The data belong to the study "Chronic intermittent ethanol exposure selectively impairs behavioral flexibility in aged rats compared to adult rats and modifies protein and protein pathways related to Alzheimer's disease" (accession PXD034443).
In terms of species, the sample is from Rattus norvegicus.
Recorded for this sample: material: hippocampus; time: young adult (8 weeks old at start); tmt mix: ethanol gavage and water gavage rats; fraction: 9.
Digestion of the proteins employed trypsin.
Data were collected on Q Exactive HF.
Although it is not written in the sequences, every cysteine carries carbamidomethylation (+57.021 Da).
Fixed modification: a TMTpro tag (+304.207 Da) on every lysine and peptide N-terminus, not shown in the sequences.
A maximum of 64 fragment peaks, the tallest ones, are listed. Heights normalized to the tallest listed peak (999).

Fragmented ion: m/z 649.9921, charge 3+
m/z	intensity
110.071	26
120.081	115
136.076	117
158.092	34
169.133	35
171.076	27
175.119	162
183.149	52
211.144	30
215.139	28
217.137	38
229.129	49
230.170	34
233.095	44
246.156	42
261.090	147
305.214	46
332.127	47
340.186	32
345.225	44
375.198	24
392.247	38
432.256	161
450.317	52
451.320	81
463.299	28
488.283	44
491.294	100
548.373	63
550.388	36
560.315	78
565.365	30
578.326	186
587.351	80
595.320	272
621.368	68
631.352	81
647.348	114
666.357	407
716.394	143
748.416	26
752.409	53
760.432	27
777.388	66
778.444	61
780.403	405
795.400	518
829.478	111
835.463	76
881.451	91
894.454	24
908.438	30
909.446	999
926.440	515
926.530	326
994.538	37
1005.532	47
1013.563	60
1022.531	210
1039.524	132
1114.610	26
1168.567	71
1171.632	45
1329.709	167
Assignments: 136.076 [imm Y], 158.092 [y1-NH3], 175.119 [y1], 229.129 [y2-NH3], 233.095 [internal-ME-CO], 246.156 [y2], 261.090 [internal-ME], 305.214 [tag ion], 332.127 [internal-AME], 345.225 [y3], 432.256 [y4], 463.299 [a1], 491.294 [b1], 560.315 [b2-H2O], 578.326 [b2], 595.320 [y5], 621.368 [a3], 631.352 [b3-H2O], 666.357 [y6], 752.409 [a4], 777.388 [y7-H2O], 780.403 [b4], 795.400 [y7], 881.451 [a5], 908.438 [y8-H2O], 909.446 [b5], 926.440 [y8], 994.538 [a6], 1022.531 [b6], 1039.524 [y9], 1168.567 [y10]
Top hit: WSAMEIMEAYSVAR (firm, 99%)
Mods: only the fixed ones
Calculated monoisotopic mass: 1946.9555 Da
Explained intensity: 71%
Cleavages seen: 12 of 13
From protein: Voltage-gated potassium channel subunit beta-1 (Kcnab1, P63144)
Position in protein: 224-237
Observed mass: 1946.954 Da
Order taken from the database: A3-M4
Apparently also in the isolation window: SWSLGTSPLEVLAER (3+, m/z 650.36): 375.198 [y3], 488.283 [y4], 587.351 [y5], 716.394 [y6], 778.444 [b4], 829.478 [y7], 835.463 [b5], 926.530 [y8], 1013.563 [y9], 1114.610 [y10], 1171.632 [y11]